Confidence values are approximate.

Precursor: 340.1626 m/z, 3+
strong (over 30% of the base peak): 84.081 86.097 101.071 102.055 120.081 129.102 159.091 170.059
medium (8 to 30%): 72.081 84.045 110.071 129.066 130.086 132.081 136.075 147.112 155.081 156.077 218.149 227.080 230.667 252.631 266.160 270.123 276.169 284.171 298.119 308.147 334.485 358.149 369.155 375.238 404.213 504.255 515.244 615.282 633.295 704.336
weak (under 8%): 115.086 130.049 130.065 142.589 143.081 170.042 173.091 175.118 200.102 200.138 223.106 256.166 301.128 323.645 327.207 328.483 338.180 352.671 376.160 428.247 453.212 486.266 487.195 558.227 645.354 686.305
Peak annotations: immonium E-H2O (84.045) | immonium K-NH3 (84.081) | immonium E (102.055) | immonium H (110.071) | y1-H2O (129.102) | y1-NH3 (130.086) | immonium Y (136.075) | y2^2 (142.589) | y1 (147.112) | immonium W (159.091) | GAA internal (200.102) | y4^2 (252.631) | y2-H2O (266.160) | y2 (284.171) | y5-H2O^2 (308.147) | parent-NH3^3 (334.485) | y6^2 (352.671) | GYH internal (358.149) | EGYH internal (487.195) | y4 (504.255) | y5-H2O (615.282) | y5 (633.295) | y6 (704.336)
Hits:
1. WGAAEGYHK (prob. 0.99)
Modified residues: none; Theoretical neutral mass: 1017.4668 Da; Error: -0.8 ppm; Bonds covered: 5 of 8; Observed mass: 1017.466 Da; Residues whose order the peaks leave open: W1-A3, G6-Y7

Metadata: Organism of origin: Maribacter sp. MAR_2009_72. Experimental condition: strain: MAR_2009_72 (DSM 29384); material: cells; medium: HaHa_100V with 0.3 g/L casamino acids; treatment: galactose; dose: 2 g/L; time: harvest at OD600 0.25. For digestion, trypsin was used. Instrument = Q Exactive HF; fragmentation = HCD.